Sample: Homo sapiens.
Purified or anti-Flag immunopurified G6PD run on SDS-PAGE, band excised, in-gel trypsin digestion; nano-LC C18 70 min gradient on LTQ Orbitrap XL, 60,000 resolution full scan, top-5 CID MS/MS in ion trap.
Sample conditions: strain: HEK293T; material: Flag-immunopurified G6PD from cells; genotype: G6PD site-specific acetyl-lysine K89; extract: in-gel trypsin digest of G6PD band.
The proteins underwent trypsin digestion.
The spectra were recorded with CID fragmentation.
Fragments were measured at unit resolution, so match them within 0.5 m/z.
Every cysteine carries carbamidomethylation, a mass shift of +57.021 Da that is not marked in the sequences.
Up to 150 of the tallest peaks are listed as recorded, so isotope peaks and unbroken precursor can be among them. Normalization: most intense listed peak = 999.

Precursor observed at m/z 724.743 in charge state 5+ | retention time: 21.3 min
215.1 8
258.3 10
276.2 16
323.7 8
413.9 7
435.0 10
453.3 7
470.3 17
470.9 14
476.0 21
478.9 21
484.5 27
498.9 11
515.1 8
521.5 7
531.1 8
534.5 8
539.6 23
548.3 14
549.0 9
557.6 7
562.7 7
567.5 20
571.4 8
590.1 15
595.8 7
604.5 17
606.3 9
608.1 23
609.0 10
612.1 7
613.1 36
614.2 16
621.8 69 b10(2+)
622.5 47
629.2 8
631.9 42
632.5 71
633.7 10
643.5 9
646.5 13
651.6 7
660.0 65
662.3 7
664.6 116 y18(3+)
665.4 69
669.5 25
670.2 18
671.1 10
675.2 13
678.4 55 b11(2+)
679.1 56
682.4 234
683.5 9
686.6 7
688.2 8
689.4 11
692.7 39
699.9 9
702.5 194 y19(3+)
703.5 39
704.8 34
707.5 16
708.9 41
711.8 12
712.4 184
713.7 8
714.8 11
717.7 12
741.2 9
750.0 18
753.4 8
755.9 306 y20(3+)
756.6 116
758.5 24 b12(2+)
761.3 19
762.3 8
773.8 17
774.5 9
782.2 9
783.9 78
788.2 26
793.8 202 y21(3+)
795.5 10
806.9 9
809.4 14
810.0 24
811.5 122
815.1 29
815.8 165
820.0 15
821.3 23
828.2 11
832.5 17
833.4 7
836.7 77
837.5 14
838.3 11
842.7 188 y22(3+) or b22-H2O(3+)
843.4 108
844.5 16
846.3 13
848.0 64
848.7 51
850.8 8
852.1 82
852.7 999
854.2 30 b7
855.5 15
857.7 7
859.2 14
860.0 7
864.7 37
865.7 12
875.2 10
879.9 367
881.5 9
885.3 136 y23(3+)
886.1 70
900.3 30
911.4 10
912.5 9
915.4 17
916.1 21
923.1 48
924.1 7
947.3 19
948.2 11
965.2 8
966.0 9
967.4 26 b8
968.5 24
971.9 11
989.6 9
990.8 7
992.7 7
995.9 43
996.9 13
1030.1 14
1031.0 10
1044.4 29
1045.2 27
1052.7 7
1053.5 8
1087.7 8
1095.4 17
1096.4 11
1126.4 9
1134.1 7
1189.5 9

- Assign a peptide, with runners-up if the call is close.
  DVM[Oxidation]QNHLLQM[Oxidation]LCLVAMEKPASTNSDDVRDEK
Confidence: 95%

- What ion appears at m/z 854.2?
  That's b7 at m/z 854.2, in other words the first 7 residues (DVMQNHL), charge 1+.

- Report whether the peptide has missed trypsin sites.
  Yes, 1; the enzyme did not cut after R28.

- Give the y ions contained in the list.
  y18, y19, y20, y21 and y23.

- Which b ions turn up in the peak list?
  b7, b8, b10, b11 and b12.